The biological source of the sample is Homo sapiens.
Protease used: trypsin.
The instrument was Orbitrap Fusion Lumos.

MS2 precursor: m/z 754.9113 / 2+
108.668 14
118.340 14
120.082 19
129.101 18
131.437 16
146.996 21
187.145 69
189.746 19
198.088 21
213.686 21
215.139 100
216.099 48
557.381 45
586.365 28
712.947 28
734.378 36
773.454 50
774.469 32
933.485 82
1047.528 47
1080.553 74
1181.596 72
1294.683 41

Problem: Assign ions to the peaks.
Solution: F immonium 120.08 | a2 187.15 | b2 215.14 | y5 557.38 | y7 773.45 | y8 933.49 | y9 1080.55 | y10 1181.60 | y11 1294.68

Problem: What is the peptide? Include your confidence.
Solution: TLLTFC[Carbamidomethyl]TN[Deamidated]GVLLR (confidence 98%)

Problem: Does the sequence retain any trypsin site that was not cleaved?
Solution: No site was missed.

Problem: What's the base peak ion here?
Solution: For m/z 215.139, the assignment is b2: the first 2 residues (TL), charge 1+.

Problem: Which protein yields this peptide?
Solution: 3'-5' RNA helicase YTHDC2 (YTHDC2, Q9H6S0), residues 286 to 298.